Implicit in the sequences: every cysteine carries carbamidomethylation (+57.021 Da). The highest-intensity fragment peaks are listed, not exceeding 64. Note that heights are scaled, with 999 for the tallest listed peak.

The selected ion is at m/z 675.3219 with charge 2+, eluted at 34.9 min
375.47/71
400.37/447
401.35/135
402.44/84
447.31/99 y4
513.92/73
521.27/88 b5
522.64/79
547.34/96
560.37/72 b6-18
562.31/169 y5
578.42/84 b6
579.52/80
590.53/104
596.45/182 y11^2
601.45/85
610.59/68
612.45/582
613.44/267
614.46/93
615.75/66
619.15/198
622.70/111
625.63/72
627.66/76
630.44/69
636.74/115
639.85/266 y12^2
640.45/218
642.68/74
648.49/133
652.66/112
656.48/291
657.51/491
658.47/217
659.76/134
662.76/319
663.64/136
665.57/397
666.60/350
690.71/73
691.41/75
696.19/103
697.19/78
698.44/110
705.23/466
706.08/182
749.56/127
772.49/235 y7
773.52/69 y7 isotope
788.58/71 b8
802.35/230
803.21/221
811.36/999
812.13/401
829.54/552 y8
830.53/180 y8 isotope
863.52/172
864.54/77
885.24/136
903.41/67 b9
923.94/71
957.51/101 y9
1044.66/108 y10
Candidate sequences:
1. ASFSQGPIN[+0.9840]SANR (0.95)
PTMs: deamidation on N9 | Precursor mass error: -5.8 ppm | Intensity explained: 20% | Bonds covered: 8 of 12 | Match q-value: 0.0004 | Protein match: Acyl-protein thioesterase 1 (Lypla1, P97823) | Residues: 150-162 | Precursor neutral mass: 1348.629 Da

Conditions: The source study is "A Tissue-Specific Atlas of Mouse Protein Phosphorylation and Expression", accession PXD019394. The sample derives from Mus musculus. Conditions of this sample: run type: fraction series; material: brain; extract: whole proteome, in-gel tryptic digest; fraction: 11. Proteins were proteolysed with trypsin. The instrument in this experiment was LTQ Orbitrap; ions were fragmented by CID. Low-resolution MS/MS; allow 0.5 m/z on fragment masses.